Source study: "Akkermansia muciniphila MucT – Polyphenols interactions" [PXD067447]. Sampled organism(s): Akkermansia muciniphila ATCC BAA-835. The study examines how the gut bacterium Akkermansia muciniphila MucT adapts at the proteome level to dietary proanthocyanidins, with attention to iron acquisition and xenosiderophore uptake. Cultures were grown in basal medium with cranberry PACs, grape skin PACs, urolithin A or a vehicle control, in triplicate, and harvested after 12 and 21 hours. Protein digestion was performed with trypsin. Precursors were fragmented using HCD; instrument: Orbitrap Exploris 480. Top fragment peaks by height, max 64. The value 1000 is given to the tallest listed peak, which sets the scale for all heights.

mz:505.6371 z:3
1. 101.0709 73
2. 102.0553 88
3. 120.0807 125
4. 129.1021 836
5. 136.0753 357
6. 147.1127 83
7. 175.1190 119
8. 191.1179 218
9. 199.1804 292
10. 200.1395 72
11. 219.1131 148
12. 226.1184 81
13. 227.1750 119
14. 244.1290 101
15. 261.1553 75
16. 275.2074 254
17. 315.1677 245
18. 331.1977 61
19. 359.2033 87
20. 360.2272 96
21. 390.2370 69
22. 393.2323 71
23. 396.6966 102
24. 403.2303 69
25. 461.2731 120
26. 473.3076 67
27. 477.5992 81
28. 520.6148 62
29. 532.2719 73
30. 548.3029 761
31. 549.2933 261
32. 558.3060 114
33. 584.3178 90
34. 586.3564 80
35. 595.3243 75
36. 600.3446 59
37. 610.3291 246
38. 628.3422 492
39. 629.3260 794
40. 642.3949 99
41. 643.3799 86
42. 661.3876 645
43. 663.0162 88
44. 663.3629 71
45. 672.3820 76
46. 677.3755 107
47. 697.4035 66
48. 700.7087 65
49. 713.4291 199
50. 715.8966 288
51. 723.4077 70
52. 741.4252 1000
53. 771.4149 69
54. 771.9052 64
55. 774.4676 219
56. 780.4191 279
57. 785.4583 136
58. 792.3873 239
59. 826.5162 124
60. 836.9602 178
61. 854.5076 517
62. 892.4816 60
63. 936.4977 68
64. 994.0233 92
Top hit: VRVDGTLLLSADKK
Match probability: 99%
Elemental formula: C66H119N19O21
Theoretical neutral mass: 1513.8828 Da
Precursor mass error: +4.4 ppm
Explained intensity: 51%
From protein: Glycoside hydrolase family 31 (Amuc_1008, B2UQU9)
Species: Akkermansia muciniphila
Residues whose order the peaks leave open: V1-T6
What each peak is:
1. 101.0709 73 "?"
2. 102.0553 88 "?"
3. 120.0807 125 "b2-NH3^2"
4. 129.1021 836 "y1-H2O"
5. 136.0753 357 "?"
6. 147.1127 83 "y1"
7. 175.1190 119 "?"
8. 191.1179 218 "?"
9. 199.1804 292 "?"
10. 200.1395 72 "?"
11. 219.1131 148 "?"
12. 226.1184 81 "?"
13. 227.1750 119 "?"
14. 244.1290 101 "?"
15. 261.1553 75 "?"
16. 275.2074 254 "y2"
17. 315.1677 245 "ADK internal"
18. 331.1977 61 "y6^2"
19. 359.2033 87 "?"
20. 360.2272 96 "?"
21. 390.2370 69 "y3"
22. 393.2323 71 "?"
23. 396.6966 102 "?"
24. 403.2303 69 "?"
25. 461.2731 120 "y4"
26. 473.3076 67 "?"
27. 477.5992 81 "?"
28. 520.6148 62 "?"
29. 532.2719 73 "?"
30. 548.3029 761 "y5"
31. 549.2933 261 "?"
32. 558.3060 114 "?"
33. 584.3178 90 "?"
34. 586.3564 80 "?"
35. 595.3243 75 "?"
36. 600.3446 59 "a6"
37. 610.3291 246 "b6-H2O"
38. 628.3422 492 "b6"
39. 629.3260 794 "?"
40. 642.3949 99 "?"
41. 643.3799 86 "y6-H2O"
42. 661.3876 645 "y6"
43. 663.0162 88 "?"
44. 663.3629 71 "?"
45. 672.3820 76 "?"
46. 677.3755 107 "?"
47. 697.4035 66 "?"
48. 700.7087 65 "?"
49. 713.4291 199 "a7"
50. 715.8966 288 "?"
51. 723.4077 70 "b7-H2O"
52. 741.4252 1000 "b7"
53. 771.4149 69 "?"
54. 771.9052 64 "?"
55. 774.4676 219 "y7"
56. 780.4191 279 "?"
57. 785.4583 136 "?"
58. 792.3873 239 "?"
59. 826.5162 124 "a8"
60. 836.9602 178 "?"
61. 854.5076 517 "b8"
62. 892.4816 60 "?"
63. 936.4977 68 "?"
64. 994.0233 92 "?"
Looks chimeric with: AFYPEVER (2+, m/z 505.75): y1 (175.1190), b2 (219.1131), y3 (403.2303), y4 (532.2719), y5 (629.3260), y6 (792.3873)